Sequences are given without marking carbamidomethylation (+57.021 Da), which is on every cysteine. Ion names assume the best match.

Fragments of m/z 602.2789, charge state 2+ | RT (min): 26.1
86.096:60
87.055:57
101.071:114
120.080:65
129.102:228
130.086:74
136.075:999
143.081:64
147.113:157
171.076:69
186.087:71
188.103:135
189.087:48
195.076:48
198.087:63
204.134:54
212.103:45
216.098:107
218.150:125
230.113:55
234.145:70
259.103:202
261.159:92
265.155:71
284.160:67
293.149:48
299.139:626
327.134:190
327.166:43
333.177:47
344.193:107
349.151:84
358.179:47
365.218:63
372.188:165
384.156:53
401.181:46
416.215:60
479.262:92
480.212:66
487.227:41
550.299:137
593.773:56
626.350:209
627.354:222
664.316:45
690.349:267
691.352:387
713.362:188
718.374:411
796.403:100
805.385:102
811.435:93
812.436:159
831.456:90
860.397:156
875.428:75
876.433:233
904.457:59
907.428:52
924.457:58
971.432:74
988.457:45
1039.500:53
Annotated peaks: 136.075 [imm Y], 129.102 [y1-H2O], 327.134 [b3-NH3], 713.362 [y6], 147.113 [y1], 860.397 [y7], 550.299 [y5], 188.103 [a2], 218.150 [y2], 101.071 [imm Q], 216.098 [b2], 796.403 [y7-CH4SO], 479.262 [y4], 349.151 [internal YAN], 971.432 [y8-NH3], 130.086 [y1-NH3], 120.080 [imm F], 365.218 [y3], 198.087 [b2-H2O], 924.457 [y8-CH4SO], 87.055 [a1], 988.457 [y8]
Putative IDs:
1. NTQM(+15.99)YANFAK, probability 0.99
PTMs: oxidation on M4
Molecular formula: C52H78N14O17S
Theoretical neutral mass: 1202.5390 Da
Error: +3.5 ppm
Intensity explained: 40%
Residues whose order the peaks leave open: N1-T2

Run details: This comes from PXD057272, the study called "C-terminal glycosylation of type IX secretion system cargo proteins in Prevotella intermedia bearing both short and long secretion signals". Sample source (organism): Prevotella intermedia ATCC 25611 = DSM 20706. Conditions of this sample: strain: ATCC 25611; medium: brain-heart infusion and tryptic soy broth with hemin, vitamin K and cysteine; time: 24 h growth. Protein digestion was performed with trypsin. Measurements were performed with Orbitrap Fusion Lumos as the instrument.